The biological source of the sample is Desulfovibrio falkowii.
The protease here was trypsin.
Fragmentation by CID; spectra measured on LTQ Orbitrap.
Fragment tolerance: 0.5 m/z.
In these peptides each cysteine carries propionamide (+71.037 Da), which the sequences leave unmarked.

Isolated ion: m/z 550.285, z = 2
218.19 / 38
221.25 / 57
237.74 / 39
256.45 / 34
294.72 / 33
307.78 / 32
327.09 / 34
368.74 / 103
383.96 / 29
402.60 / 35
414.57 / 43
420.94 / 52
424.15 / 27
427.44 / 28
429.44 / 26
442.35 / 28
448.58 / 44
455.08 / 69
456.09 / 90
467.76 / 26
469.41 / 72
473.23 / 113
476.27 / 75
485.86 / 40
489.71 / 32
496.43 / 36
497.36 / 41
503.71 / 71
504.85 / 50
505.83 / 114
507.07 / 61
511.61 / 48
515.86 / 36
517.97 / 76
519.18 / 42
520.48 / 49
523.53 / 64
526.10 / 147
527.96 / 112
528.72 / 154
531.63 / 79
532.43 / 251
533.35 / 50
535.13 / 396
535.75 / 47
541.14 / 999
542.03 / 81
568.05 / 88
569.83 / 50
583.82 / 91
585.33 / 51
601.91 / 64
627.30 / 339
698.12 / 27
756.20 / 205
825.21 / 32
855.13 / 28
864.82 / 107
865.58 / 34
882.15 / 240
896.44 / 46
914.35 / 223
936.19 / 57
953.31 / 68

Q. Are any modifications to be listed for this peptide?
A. No, none.

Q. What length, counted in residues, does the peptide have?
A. The peptide is 11 residues long.

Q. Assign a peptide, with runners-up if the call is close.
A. {"ANSAEPQAIAK": "90%"}

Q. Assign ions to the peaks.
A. 218.19 is y2; 327.09 is b4-NH3; 455.08 is b5-H2O; 456.09 is b5-NH3; 473.23 is b5; 505.83 is y10-H2O^2; 541.14 is precursor-H2O^2; 627.30 is y6; 698.12 is b7; 756.20 is y7; 882.15 is b9; 896.44 is y9-H2O; 914.35 is y9; 953.31 is b10

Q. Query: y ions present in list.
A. y2, y6, y7 and y9.

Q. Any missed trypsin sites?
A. There are none.